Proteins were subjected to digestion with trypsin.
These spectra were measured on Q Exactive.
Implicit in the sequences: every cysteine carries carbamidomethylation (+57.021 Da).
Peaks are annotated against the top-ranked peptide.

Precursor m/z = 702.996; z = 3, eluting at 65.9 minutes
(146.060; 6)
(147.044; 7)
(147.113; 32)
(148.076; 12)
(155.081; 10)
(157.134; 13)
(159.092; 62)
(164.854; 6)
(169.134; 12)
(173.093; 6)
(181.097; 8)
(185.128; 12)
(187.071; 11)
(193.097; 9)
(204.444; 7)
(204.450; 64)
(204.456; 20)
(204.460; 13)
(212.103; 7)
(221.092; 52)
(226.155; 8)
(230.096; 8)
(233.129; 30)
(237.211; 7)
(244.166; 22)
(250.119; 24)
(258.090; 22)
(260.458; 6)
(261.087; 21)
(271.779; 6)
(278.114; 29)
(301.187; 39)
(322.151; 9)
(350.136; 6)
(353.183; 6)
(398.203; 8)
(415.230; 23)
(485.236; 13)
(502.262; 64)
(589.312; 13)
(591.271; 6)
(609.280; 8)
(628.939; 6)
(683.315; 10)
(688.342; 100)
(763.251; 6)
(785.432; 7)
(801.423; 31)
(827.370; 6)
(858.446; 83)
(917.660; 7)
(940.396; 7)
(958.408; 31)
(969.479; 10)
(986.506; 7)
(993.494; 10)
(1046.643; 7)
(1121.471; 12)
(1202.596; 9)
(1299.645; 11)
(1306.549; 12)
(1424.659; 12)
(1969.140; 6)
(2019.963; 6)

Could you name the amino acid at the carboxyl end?
The residue is lysine (K).

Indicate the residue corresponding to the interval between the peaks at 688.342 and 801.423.
The step is 113.081; leucine or isoleucine (L/I) has residue mass 113.084 and matches it.

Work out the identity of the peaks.
* 147.113 = y1 +K
* 244.166 = y2 +P
* 301.187 = y3 +G
* 415.230 = y4 +N
* 502.262 = y5 +S
* 688.342 = y6 +W
* 801.423 = y7 +L
* 858.446 = y8 +G
* 986.506 = y9 +Q
* 1424.659 = y13
* 221.092 = b2 +YG
* 350.136 = b3 +E
* 683.315 = b6 +PVH
* 827.370 = b8 +GS
* 958.408 = b9 +M
* 1121.471 = b10 +Y
* 1306.549 = b12 +QG
* 226.155 = y2-H2O
* 398.203 = y4-NH3
* 485.236 = y5-NH3
* 969.479 = y9-NH3
* 940.396 = b9-H2O
* 193.097 = a2
* 155.081 = internal GP
* 187.071 = internal GE
* 609.280 = internal PVHGSM
* 159.092 = imm. W

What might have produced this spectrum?
YGEPVHGSMYQGLWSNGPK
Probability: 0.99
Alternative assignments: none found

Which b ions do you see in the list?
b2, b3, b6, b8, b9, b10 and b12.